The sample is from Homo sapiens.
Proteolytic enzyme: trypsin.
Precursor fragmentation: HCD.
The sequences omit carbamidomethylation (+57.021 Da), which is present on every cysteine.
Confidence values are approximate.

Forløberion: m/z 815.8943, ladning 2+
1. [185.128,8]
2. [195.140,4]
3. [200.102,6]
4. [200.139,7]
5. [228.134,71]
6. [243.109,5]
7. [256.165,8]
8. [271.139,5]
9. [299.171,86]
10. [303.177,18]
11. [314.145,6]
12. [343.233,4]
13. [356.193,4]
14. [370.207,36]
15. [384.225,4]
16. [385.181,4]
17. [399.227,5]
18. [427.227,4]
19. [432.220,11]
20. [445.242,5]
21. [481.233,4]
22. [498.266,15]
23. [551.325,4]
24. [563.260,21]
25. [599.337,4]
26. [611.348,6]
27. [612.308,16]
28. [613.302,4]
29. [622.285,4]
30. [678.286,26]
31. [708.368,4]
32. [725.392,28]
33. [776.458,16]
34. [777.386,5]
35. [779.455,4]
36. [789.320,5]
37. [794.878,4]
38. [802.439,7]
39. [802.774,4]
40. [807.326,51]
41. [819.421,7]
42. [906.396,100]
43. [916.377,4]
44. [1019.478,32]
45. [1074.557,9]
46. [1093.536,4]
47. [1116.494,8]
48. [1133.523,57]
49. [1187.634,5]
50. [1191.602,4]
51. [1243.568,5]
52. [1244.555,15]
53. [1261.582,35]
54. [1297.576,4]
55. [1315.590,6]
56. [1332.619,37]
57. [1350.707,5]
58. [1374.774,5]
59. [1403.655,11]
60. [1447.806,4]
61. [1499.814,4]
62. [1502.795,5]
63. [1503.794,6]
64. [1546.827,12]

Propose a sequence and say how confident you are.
{"[Carbamyl]-ALAAQNIVEDMEQR": "near certain"}

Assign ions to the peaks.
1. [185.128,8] [internal LA]
2. [195.140,4] [none]
3. [200.102,6] [internal AQ]
4. [200.139,7] [a2]
5. [228.134,71] [b2]
6. [243.109,5] [internal QN]
7. [256.165,8] [internal LAA]
8. [271.139,5] [internal AAQ]
9. [299.171,86] [b3]
10. [303.177,18] [y2]
11. [314.145,6] [internal AQN]
12. [343.233,4] [none]
13. [356.193,4] [internal QNI]
14. [370.207,36] [b4]
15. [384.225,4] [internal LAAQ]
16. [385.181,4] [internal AAQN]
17. [399.227,5] [none]
18. [427.227,4] [internal AQNI]
19. [432.220,11] [y3]
20. [445.242,5] [none]
21. [481.233,4] [none]
22. [498.266,15] [b5]
23. [551.325,4] [none]
24. [563.260,21] [y4]
25. [599.337,4] [none]
26. [611.348,6] [none]
27. [612.308,16] [b6]
28. [613.302,4] [none]
29. [622.285,4] [y10-H2O²⁺]
30. [678.286,26] [y5]
31. [708.368,4] [b7-NH3]
32. [725.392,28] [b7]
33. [776.458,16] [none]
34. [777.386,5] [none]
35. [779.455,4] [none]
36. [789.320,5] [y6-H2O]
37. [794.878,4] [none]
38. [802.439,7] [none]
39. [802.774,4] [none]
40. [807.326,51] [y6]
41. [819.421,7] [none]
42. [906.396,100] [y7]
43. [916.377,4] [none]
44. [1019.478,32] [y8]
45. [1074.557,9] [none]
46. [1093.536,4] [none]
47. [1116.494,8] [y9-NH3]
48. [1133.523,57] [y9]
49. [1187.634,5] [none]
50. [1191.602,4] [none]
51. [1243.568,5] [y10-H2O]
52. [1244.555,15] [y10-NH3]
53. [1261.582,35] [y10]
54. [1297.576,4] [none]
55. [1315.590,6] [y11-NH3]
56. [1332.619,37] [y11]
57. [1350.707,5] [none]
58. [1374.774,5] [none]
59. [1403.655,11] [y12]
60. [1447.806,4] [none]
61. [1499.814,4] [none]
62. [1502.795,5] [none]
63. [1503.794,6] [none]
64. [1546.827,12] [none]